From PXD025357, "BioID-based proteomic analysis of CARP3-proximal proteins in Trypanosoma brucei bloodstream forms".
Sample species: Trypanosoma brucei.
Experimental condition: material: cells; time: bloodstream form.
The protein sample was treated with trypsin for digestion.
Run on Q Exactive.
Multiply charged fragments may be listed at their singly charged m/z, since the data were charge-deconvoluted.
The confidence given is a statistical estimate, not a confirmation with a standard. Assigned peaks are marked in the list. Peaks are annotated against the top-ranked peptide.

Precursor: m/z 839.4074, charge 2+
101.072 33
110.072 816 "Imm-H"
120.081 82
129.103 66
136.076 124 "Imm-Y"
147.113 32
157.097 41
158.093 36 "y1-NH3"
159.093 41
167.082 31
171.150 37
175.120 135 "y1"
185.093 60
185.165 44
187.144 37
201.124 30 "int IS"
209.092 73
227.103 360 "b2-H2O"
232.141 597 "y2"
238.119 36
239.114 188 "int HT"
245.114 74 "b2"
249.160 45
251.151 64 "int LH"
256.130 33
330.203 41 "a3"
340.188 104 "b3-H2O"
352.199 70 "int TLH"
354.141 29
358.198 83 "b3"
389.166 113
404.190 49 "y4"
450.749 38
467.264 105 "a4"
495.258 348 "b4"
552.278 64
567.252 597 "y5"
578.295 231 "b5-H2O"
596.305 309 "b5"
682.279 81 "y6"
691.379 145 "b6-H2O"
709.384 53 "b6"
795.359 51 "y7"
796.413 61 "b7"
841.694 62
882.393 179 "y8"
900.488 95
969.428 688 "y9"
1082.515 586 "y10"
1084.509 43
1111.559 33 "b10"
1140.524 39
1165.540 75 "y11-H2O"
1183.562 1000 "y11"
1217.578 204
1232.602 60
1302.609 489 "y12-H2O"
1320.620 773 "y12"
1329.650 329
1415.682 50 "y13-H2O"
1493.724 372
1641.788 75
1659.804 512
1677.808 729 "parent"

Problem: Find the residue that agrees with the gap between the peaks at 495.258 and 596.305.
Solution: Measured gap 101.047 versus residue mass 101.048: a match to threonine (T).

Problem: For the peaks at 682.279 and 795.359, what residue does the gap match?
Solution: Gap: 113.080 | Match: leucine or isoleucine (L/I) | Residue mass: 113.084

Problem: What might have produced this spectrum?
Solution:
1) [+42.0106]-TTLHTISSLDYGDGR, probability 99%

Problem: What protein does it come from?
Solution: STOP axonemal protein (Tb08.11J15.480, Q57YM5), residues 2 to 16.

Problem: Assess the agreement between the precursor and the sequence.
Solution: The m/z calculates to 839.4076, so the error is -0.2 ppm.